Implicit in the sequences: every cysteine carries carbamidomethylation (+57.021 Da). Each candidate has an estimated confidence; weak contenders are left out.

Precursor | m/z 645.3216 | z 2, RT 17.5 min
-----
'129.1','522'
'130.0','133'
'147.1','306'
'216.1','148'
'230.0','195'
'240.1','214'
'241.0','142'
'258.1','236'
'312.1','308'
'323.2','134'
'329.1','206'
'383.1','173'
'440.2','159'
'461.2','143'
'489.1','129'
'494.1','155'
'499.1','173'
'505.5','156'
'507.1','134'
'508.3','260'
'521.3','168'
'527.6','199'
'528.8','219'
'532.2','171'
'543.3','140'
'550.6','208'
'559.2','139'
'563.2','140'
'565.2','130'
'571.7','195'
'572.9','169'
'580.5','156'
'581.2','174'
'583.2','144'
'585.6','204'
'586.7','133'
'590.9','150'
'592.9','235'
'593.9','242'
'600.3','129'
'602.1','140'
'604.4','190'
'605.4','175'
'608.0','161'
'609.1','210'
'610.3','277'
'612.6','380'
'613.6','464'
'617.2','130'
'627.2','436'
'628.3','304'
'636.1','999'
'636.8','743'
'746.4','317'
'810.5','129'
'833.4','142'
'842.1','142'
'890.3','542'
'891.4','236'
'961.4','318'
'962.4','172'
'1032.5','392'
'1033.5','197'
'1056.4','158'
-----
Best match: QEAAGSTPSGSVAK, near certain, 99%
Elemental formula: C52H88N16O22; Monoisotopic mass: 1288.6259 Da; Explained intensity: 41%; Stretches of unproven order: P8-S9, G10-A13
Explained peaks: y1 147.1, a2 230.0, b2-H2O 240.1, b2 258.1, b3-NH3 312.1, y7²⁺ 323.2, b3 329.1, b4-NH3 383.1, b5-NH3 440.2, y5 461.2, y13²⁺ 581.2, a7 617.2, b7-H2O 627.2, precursor-H2O²⁺ 636.1, y8 746.4, y9 833.4, y10 890.3, y10 13C 891.4, y11 961.4, y11 13C 962.4, y12 1032.5, y12 13C 1033.5

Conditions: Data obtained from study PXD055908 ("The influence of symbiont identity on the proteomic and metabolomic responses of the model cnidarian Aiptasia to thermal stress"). Organism: Exaiptasia diaphana. For digestion, trypsin was used. The measurements used Orbitrap Fusion Lumos as the mass spectrometer and HCD for fragmentation. MS2 resolution: low (0.5 m/z tolerance).